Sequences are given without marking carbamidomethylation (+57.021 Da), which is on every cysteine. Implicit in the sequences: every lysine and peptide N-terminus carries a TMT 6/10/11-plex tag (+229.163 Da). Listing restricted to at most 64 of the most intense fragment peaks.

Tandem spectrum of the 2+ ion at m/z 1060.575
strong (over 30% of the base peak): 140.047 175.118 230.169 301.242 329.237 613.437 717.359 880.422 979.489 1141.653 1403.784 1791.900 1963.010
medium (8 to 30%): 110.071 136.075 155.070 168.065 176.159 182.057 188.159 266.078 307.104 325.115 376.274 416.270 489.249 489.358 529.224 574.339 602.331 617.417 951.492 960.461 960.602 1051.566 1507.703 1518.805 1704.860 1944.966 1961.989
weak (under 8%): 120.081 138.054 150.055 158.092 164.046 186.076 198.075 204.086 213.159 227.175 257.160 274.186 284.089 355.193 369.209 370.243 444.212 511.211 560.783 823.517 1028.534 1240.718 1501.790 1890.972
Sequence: VSGEDYVPTQSDILLVR
Confidence: 99%
Not ruled out: nothing close
Mods: only the fixed ones; Molecular formula: C91[13C]4H155N22[15N]O31; Theoretical neutral mass: 2119.1364 Da; Intensity explained: 66%; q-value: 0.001
Ion assignments: [(230.17, "tag ion"), (979.49, "b7"), (717.36, "b5"), (175.12, "y1"), (1141.65, "y10"), (613.44, "y5"), (880.42, "b6"), (301.24, "a1"), (1403.78, "y12"), (329.24, "b1"), (1791.90, "y16"), (529.22, "internal PTQSD"), (1507.70, "b12"), (416.27, "b2"), (951.49, "a7"), (1518.81, "y13"), (602.33, "b4"), (136.08, "imm Y"), (1051.57, "p-H2O²⁺"), (1704.86, "y15"), (574.34, "a4"), (227.18, "internal IL"), (370.24, "y3-NH3"), (1240.72, "y11"), (158.09, "y1-NH3"), (274.19, "y2"), (1501.79, "y13-NH3"), (257.16, "y2-NH3"), (213.16, "internal LV")]

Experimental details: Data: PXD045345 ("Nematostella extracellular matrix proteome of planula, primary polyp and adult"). The sample was taken from Nematostella vectensis. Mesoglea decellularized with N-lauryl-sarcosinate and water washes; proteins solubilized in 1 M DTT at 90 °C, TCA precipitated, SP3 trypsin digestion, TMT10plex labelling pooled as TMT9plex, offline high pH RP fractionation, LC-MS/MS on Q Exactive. Sample details: material: decellularized mesoglea (extracellular matrix). Cleaved with trypsin. The experiment used Q Exactive as its mass spectrometer.